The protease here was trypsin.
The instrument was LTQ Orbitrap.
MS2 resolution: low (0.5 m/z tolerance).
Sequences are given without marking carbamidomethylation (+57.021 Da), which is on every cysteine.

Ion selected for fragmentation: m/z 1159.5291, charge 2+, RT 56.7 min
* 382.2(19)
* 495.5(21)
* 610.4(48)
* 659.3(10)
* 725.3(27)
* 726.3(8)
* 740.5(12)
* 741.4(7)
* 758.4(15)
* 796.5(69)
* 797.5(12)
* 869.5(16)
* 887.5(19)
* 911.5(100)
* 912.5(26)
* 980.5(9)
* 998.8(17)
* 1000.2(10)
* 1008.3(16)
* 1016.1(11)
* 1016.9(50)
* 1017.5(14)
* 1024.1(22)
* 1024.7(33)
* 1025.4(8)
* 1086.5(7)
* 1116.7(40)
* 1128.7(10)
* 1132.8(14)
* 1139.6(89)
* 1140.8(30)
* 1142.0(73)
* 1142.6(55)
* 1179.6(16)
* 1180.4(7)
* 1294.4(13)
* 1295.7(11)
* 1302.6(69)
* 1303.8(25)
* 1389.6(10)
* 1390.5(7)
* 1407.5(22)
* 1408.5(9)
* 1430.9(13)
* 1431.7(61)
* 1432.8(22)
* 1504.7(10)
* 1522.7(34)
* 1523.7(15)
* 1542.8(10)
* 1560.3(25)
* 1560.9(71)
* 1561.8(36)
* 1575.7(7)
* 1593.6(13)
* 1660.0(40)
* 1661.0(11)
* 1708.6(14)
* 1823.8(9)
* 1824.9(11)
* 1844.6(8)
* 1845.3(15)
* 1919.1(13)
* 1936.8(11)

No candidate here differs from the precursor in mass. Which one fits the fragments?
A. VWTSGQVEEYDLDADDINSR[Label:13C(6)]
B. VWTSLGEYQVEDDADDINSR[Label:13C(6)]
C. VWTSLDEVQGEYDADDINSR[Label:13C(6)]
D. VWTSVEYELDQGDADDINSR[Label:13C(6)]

Choice A, VWTSGQVEEYDLDADDINSR[Label:13C(6)].

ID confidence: 99%
Explained peaks: {"y3": 382.2, "y4": 495.5, "y5": 610.4, "b6": 659.3, "y6": 725.3, "y6 13C": 726.3, "b7-H2O": 740.5, "b7": 758.4, "y7": 796.5, "y7 13C": 797.5, "b8-H2O": 869.5, "b8": 887.5, "y8": 911.5, "y8 13C": 912.5, "y18(2+)": 1016.9, "y9": 1024.7, "y10": 1139.6, "b10": 1179.6, "b10 13C": 1180.4, "b11": 1294.4, "y11": 1302.6, "y11 13C": 1303.8, "b12-H2O": 1389.6, "b12-H2O 13C": 1390.5, "b12": 1407.5, "b12 13C": 1408.5, "y12": 1431.7, "y12 13C": 1432.8, "b13-H2O": 1504.7, "b13": 1522.7, "b13 13C": 1523.7, "y13-H2O": 1542.8, "y13": 1560.9, "y13 13C": 1561.8, "b14-H2O": 1575.7, "b14": 1593.6, "y14": 1660.0, "y14 13C": 1661.0, "b15": 1708.6, "b16": 1823.8, "b16 13C": 1824.9, "y16": 1844.6, "b17": 1936.8}